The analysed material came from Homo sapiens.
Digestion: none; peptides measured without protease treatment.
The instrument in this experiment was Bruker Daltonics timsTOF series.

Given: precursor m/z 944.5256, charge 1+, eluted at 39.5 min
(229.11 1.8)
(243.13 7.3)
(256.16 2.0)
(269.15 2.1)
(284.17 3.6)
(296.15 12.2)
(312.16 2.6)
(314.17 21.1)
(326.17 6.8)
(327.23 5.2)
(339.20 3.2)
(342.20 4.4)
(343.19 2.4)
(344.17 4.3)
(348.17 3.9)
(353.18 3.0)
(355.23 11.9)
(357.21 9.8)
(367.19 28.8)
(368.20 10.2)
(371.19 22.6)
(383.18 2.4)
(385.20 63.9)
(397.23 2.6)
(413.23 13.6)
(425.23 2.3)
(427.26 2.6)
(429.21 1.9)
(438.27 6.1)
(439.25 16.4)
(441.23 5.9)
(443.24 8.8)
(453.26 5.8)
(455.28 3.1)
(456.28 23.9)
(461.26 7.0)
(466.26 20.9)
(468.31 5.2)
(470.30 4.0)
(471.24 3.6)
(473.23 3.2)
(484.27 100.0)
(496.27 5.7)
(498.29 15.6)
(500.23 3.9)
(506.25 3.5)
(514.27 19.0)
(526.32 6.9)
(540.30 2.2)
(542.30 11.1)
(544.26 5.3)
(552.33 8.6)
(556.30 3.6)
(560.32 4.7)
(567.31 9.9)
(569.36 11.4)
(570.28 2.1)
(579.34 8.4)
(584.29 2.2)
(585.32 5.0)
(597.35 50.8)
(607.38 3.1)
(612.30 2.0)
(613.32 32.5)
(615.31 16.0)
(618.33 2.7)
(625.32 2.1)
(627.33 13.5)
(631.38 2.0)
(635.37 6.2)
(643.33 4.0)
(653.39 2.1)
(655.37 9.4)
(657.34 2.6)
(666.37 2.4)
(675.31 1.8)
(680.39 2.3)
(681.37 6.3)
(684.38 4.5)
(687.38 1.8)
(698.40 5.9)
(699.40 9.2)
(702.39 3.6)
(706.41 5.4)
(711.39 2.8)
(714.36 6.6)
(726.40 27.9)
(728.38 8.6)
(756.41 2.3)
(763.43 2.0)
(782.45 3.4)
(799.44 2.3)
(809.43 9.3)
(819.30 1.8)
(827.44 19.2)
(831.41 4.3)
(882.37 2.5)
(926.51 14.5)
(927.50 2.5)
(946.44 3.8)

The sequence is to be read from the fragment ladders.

In neutral form, the 1+ precursor at m/z 944.5256 has a mass of 943.518 Da.

y series read C-terminus first; origin at water plus a proton (19.018):
y(n) 348.17: +329.15 = a gap (residues unknown)
y(n) 461.26: +113.09 = L/I
y(n) 560.32: +99.06 = V
y(n) 702.39: +142.07 = a mass that would fit A + A
From the last y ion to the whole peptide (MH+): 242.14 = perhaps E + L/I, or K + N (order unknown)

Reading the b ions from the N-terminus, with a proton (1.007) as the start:
b2 243.13: +242.12 = perhaps E + L/I, or K + N (order unknown)
b3 314.17: +71.04 = A
b4 385.20: +71.03 = A
b5 484.27: +99.07 = V
b6 597.35: +113.08 = L/I
b7 726.40: +129.05 = E
b8 827.44: +101.04 = T
Taking water and the last b ion from MH+ leaves 99.08 = V

Putting the steps together: <242.12>AAVLETV. This is not a full sequence. L = Leu or Ile.

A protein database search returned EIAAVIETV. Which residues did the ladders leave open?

- EI: calculated 242.127, observed 242.12
The whole peptide comes to 943.523 Da, against 943.518 measured.

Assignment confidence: 0.99
Interpreted peaks:
243.13  b2
314.17  b3
326.17  internal IET-H2O
342.20  internal VIE
344.17  internal IET
348.17  y3
355.23  internal IAAV
357.21  a4
367.19  b4-H2O
385.20  b4
413.23  internal AVIE
443.24  y4-H2O
456.28  a5
461.26  y4
466.26  b5-H2O
484.27  b5
560.32  y5
569.36  a6
579.34  b6-H2O
597.35  b6
684.38  y7-H2O
698.40  a7
702.39  y7
726.40  b7
799.44  a8
809.43  b8-H2O
827.44  b8
926.51  p-H2O
927.50  p-NH3